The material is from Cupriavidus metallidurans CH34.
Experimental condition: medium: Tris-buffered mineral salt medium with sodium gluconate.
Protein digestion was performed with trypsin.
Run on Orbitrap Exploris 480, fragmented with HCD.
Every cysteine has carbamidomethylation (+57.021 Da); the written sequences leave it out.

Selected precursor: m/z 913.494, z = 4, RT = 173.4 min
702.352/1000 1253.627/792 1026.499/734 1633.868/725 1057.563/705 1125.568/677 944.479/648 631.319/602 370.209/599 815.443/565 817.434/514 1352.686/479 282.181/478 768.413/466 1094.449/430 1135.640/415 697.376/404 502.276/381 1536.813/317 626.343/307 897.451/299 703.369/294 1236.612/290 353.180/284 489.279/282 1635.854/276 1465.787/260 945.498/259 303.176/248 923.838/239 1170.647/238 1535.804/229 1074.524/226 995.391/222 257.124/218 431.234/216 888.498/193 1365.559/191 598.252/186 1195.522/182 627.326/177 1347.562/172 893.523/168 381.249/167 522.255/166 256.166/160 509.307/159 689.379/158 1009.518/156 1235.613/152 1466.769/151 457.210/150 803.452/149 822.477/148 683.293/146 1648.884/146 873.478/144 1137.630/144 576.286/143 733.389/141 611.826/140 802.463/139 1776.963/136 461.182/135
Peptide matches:
* LQQLADVDPGLRDVLAALEPALVQVEEAAHSLNR, 0.90
Elemental formula: C159H264N46O52
Bond coverage: 14 of 33
Source protein: DNA repair protein RecN (recN, Q1LPP2)
Residues: 256-289
Precursor neutral mass: 3649.947 Da
Order taken from the database: L1-Q3, L4-V7, D8-L15, L18-P20, E27-A28, S31-R34
Assignments: 256.166 (int. LAA) | 257.124 (int. QQ) | 282.181 (int. PAL) | 353.180 (b3-NH3) | 370.209 (b3) | 381.249 (int. PALV) | 489.279 (y4) | 509.307 (int. PALVQ) | 626.343 (y5) | 627.326 (y11^2) | 697.376 (y6) | 733.389 (y13^2) | 768.413 (b7) | 817.434 (b15^2) | 888.498 (b17^2) | 897.451 (y8) | 1009.518 (y19^2) | 1026.499 (y9) | 1057.563 (y20-NH3^2) | 1125.568 (y10) | 1235.613 (y11-H2O) | 1236.612 (y11-NH3) | 1253.627 (y11) | 1352.686 (y12) | 1465.787 (y13) | 1536.813 (y14) | 1633.868 (b15)
Probable co-eluting peptide: DPPFDMEYVTSTWLLELAEAQGAR, 3+, precursor 913.77. Ions: 303.176 (y3) | 431.234 (y4) | 457.210 (b4) | 502.276 (y5) | 631.319 (y6) | 702.352 (y7) | 815.443 (y8) | 944.479 (y9) | 1094.449 (b9) | 1170.647 (y11)